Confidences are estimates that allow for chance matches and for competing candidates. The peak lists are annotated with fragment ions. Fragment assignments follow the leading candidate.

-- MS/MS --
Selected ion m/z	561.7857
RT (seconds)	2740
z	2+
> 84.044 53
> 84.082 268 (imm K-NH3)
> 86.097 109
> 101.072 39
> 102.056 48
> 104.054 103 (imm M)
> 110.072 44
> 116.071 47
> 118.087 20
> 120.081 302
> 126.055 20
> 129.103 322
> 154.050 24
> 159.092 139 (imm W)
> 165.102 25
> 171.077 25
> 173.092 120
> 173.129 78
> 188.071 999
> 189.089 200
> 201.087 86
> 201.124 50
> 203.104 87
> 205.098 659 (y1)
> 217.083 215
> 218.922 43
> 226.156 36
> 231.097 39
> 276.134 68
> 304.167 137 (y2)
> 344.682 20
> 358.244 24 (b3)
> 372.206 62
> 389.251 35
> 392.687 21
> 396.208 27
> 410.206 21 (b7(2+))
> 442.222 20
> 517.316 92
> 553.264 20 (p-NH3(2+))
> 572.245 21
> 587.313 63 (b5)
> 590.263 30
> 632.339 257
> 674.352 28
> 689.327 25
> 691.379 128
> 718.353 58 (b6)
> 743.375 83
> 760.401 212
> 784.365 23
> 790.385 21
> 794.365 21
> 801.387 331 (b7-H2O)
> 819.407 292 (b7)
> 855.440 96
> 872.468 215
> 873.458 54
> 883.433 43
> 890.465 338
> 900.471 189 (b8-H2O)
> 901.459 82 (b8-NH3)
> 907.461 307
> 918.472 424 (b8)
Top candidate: KTKNDMTVW
Estimated probability: 0.99
Could also be: none
Modifications: none
Elemental formula: C49H79N13O15S
Theoretical neutral mass: 1121.5539 Da
Bond coverage: 5 of 8
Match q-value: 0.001
From protein: Cobalamin trafficking protein CblD (MMADHC, Q9H3L0)
Location: 181-189
Protein's organism: Homo sapiens
Neutral mass: 1121.557 Da
Stretches of unproven order: K1-K3, N4-D5
Likely co-fragmented peptide: SEFQDQTRI, charge 2, m/z 562.27; its peaks: b2 217.083, y3 389.251, y5 632.339, y6 760.401, y7 907.461

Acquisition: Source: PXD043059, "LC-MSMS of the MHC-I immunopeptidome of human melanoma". Species sampled: Homo sapiens. Sample conditions: extract: MHC class I immunoprecipitated peptides. Sample preparation did not include digestion with a protease. Spectra from orbitrap.